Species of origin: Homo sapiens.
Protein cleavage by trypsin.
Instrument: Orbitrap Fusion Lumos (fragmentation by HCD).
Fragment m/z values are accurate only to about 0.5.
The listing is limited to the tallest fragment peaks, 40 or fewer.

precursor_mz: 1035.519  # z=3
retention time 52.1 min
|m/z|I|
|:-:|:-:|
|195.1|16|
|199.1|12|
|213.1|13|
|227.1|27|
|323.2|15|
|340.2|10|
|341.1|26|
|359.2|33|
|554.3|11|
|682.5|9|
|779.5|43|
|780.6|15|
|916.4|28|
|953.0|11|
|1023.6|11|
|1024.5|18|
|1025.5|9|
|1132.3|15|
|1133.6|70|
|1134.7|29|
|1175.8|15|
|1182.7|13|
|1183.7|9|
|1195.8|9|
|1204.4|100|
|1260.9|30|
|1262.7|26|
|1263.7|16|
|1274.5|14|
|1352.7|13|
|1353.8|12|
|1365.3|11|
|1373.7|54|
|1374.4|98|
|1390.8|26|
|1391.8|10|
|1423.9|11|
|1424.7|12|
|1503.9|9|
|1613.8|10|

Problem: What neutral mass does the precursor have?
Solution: The m/z less the proton mass (1.00728), all multiplied by 3, is 3103.535 Da.

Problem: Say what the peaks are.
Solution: 682.5 [y6], 779.5 [y7], 1133.6 [y10], 1262.7 [y11], 1390.8 [y12], 1503.9 [y13], 1024.5 [y19++], 1132.3 [y21++], 1175.8 [y22++], 1204.4 [y23++], 213.1 [b2-H2O], 359.2 [y3 or b3], 916.4 [y17++ or y26+++], 1260.9 [y24++ or b24++], 1373.7 [y26++ or b26++], 780.6 [y7 M+1], 1134.7 [y10 M+1], 1263.7 [y11 M+1], 1391.8 [y12 M+1]

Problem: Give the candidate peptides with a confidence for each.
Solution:
1. ETQPEIGSSQESADAALKEPEQPPLIPSR (confidence 99%)

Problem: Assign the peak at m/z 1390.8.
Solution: m/z 1390.8: y12, the last 12 residues (KEPEQPPLIPSR), charge 1+.

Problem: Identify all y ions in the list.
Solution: y6, y7, y10, y11, y12, y13, y19, y21, y22 and y23.

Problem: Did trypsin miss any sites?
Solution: 1 left uncut: after K18.